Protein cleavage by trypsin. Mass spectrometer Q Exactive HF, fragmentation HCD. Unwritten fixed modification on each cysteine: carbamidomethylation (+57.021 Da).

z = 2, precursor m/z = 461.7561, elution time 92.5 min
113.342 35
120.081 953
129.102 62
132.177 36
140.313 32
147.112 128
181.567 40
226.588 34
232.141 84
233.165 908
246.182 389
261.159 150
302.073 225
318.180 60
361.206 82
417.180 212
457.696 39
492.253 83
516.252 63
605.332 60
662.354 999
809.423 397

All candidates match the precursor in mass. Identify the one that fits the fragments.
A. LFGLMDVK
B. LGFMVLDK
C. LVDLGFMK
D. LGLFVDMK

Which one? A, LFGLMDVK.

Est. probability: 0.99
Peak annotations: 662.354 y6+ | 120.081 imm(F) | 233.165 a2+ | 809.423 y7+ | 246.182 y2+ | 417.180 internal GLMD | 261.159 b2+ | 147.112 y1+ | 492.253 y4+ | 361.206 y3+ | 129.102 y1-H2O+ | 605.332 y5+ | 318.180 b3+